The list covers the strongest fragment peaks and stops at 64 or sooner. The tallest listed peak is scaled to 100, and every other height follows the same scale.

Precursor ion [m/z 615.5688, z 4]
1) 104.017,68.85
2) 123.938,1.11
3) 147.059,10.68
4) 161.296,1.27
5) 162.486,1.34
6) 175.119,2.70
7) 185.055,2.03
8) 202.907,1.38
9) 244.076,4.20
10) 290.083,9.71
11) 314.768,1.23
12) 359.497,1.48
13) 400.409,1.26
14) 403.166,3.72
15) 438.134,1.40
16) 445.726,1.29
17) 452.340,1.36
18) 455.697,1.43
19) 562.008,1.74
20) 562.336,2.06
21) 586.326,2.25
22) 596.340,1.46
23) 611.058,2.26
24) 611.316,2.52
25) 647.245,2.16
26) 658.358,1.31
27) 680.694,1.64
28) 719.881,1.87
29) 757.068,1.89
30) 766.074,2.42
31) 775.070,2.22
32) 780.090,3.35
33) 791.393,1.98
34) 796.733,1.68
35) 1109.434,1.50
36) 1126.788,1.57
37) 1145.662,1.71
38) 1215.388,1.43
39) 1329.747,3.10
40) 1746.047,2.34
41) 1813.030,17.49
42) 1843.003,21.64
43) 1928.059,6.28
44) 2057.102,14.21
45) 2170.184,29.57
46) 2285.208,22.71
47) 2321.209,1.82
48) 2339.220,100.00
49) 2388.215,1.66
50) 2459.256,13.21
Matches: {"C[Propionamide]DLEDERVVGK[TMT6plex]EQGQNLAR": 0.99}
Modified residues: propionamide on C1 and a TMT 6/10/11-plex tag on K11
Chemical formula: C98[13C]4H172N31[15N]O36S
Calculated mass: 2458.2437 Da
Explained intensity: 35%
Precursor neutral mass: 2458.246 Da
Annotated peaks: 2170.18 [y17], 2285.21 [y18], 1813.03 [y14], 2057.10 [y16], 2459.26 [p], 147.06 [a1], 290.08 [b2], 1928.06 [y15], 403.17 [b3], 1329.75 [y10], 175.12 [y1], 611.32 [p-NH3(4+)], 658.36 [y6]

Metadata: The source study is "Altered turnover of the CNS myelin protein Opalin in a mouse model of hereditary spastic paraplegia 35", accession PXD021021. Source organism: Mus musculus. Sample conditions: material: brain myelin; mixed conditions: wild type and FA2H knockout at 6, 13 and 17 months. Proteins were digested with trypsin. Instrument used: LTQ Orbitrap Velos. These are deconvoluted peaks, so an ion of higher charge, the precursor included, can appear at its 1+ m/z.